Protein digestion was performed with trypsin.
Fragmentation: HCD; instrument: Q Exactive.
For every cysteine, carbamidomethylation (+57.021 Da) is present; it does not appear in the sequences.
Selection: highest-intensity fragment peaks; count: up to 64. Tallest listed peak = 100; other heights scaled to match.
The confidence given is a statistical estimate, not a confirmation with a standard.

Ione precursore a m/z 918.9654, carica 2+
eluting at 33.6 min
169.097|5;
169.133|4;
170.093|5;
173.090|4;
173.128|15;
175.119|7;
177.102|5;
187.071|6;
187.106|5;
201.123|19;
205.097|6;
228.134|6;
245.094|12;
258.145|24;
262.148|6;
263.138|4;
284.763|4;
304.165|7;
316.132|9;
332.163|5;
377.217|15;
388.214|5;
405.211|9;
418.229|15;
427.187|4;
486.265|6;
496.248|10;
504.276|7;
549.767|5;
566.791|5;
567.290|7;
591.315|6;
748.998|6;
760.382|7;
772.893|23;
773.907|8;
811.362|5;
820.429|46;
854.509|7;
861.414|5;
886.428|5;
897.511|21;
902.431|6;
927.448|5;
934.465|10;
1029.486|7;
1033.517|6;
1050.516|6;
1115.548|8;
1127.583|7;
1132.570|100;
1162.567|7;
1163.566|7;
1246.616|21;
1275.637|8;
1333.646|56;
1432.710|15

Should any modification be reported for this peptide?
No, none to report.

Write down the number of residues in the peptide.
It has 17 residues.

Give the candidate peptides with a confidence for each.
- SIGFVSNPTNPNLSFSR - very high

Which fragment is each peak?
VS-H2O internal at 169.097; a2 at 173.128; y1 at 175.119; GF-CO internal at 177.102; VS internal at 187.106; b2 at 201.123; GF internal at 205.097; NL internal at 228.134; b3 at 258.145; y2 at 262.148; GFV internal at 304.165; a4 at 377.217; b4 at 405.211; b5-H2O at 486.265; y4 at 496.248; b5 at 504.276; y10²⁺ at 566.791; y10²⁺ M+1 at 567.290; b6 at 591.315; y7 at 820.429; b9-NH3 at 886.428; y8 at 934.465; y10-NH3 at 1115.548; y10 at 1132.570; y11 at 1246.616; y12 at 1333.646; y13 at 1432.710

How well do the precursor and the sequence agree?
The m/z should be 918.9656 in theory, so the error is -0.2 ppm.

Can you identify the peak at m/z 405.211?
The peak at m/z 405.211 comes from b4, that is, the first 4 residues (SIGF), charge 1+.

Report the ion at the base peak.
You are looking at y10 at m/z 1132.570, which corresponds to the last 10 residues (PTNPNLSFSR), charge 1+.

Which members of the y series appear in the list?
y1, y2, y4, y7, y8, y10, y11, y12 and y13.